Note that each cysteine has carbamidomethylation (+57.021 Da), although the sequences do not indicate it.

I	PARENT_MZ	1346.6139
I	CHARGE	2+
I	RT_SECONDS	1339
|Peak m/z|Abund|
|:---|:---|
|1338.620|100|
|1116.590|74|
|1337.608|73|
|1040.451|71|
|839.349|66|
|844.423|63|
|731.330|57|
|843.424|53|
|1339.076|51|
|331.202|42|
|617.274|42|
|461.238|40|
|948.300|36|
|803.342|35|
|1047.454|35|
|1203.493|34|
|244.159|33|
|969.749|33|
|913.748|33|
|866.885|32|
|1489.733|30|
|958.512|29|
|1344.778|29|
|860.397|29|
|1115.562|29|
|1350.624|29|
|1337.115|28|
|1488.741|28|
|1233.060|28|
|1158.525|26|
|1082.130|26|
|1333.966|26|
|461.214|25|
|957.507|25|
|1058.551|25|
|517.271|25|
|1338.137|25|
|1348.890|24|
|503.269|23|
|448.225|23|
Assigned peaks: 331.202 -> y3 +SPK | 731.330 -> y7 | 844.423 -> y8 +L | 957.507 -> y9 +L | 1058.551 -> y10 +T | 1115.562 -> y11 +G | 1489.733 -> y14 +ICT | 839.349 -> b8 | 1040.451 -> b11 +GGS | 1203.493 -> b12 +Y | 461.214 -> b4-H2O | 1337.608 -> parent-H2O++ | 958.512 -> y9 isotope
Shortlist:
* MVFTSSADGGSYICTGTLLNN[Deamidated]GNSPK, probability 0.40
* MVFTSSADGGSYICTGTLLNNGN[Deamidated]SPK, probability 0.40
* MVFTSSADGGSYICTGTLLN[Deamidated]NGNSPK, probability 0.05
The doubt is over which residue is modified.

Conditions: The digest was prepared with trypsin. These spectra were measured on timsTOF Pro.